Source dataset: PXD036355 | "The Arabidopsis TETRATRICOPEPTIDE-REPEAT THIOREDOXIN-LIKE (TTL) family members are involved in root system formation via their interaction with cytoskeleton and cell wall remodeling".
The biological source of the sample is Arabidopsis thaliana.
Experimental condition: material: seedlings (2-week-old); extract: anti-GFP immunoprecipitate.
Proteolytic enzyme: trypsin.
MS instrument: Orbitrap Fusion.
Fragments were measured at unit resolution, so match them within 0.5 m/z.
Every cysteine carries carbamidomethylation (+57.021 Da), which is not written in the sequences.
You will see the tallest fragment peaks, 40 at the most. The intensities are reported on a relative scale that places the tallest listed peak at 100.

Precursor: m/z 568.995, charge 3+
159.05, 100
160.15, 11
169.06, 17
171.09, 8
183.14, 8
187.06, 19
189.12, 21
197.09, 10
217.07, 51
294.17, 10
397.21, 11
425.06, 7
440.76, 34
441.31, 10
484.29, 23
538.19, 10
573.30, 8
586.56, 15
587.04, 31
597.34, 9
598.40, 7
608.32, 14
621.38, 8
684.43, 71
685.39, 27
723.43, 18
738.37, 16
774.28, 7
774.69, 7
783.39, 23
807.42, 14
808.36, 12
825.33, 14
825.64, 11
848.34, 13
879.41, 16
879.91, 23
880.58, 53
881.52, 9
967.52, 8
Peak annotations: y3 (397.21), y4 (484.29), y5 (597.34), y6 (684.43), y7 (783.39), y8 (880.58), y8^2+ (440.76), y8^3+ (294.17), y9 (967.52), y11^2+ (608.32), b6 (738.37), b7 (825.33), b13^2+ (723.43), b5-H2O (573.30), b7-H2O (807.42), y6 M+1 (685.39), y8 M+1 (881.52)
Putative IDs:
* KVYVTFSPVSISHIK	very strong, 99%
Molecular formula: C81H129N19O21
Calculated mass: 1703.9610 Da
Share of listed intensity explained: 46%
Measured neutral mass: 1703.963 Da
Order not shown by the fragments: K1-V4, T5-F6, I14-K15